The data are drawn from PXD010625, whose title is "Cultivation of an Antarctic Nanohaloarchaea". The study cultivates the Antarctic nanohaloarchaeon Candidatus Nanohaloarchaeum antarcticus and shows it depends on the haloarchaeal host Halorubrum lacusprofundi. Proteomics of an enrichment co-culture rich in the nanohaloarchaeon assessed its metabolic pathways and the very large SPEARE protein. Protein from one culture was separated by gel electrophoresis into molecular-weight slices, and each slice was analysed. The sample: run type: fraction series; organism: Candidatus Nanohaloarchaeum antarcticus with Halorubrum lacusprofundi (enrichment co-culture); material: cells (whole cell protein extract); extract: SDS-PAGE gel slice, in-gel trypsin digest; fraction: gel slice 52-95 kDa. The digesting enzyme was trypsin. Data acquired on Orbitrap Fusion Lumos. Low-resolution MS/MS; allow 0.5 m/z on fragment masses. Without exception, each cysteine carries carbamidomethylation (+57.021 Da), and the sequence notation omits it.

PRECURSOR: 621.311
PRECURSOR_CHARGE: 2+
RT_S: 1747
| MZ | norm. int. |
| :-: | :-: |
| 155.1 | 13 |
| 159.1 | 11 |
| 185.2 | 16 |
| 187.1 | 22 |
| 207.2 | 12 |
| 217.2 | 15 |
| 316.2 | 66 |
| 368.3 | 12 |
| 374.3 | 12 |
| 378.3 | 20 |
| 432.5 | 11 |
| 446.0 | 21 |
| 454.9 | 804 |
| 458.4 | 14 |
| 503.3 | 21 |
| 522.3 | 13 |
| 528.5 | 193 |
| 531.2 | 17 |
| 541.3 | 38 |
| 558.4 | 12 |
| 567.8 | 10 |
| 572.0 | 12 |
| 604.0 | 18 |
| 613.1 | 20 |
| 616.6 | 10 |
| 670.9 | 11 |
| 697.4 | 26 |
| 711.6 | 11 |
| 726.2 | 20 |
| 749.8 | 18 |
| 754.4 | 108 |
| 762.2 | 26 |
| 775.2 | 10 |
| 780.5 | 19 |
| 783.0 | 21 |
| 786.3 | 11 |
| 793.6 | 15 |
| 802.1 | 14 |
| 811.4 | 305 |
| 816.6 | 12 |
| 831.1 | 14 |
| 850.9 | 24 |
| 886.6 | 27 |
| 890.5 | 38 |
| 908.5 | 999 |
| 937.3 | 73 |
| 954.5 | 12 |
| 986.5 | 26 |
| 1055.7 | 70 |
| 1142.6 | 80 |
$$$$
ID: VSFPGGGVYSGSK
Estimated probability: 99%
Alternative assignments: n/a
Modifications: none; Chemical formula: C56H84N14O18; Theoretical neutral mass: 1240.6088 Da; Explained intensity: 81%; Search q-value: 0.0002; Observed mass: 1240.607 Da
Ions assigned:
187.1 → b2
316.2 → b3-H2O
454.9 → y10++
528.5 → y11++
541.3 → y5
697.4 → y7
754.4 → y8
811.4 → y9
890.5 → y10-H2O
908.5 → y10
1055.7 → y11
1142.6 → y12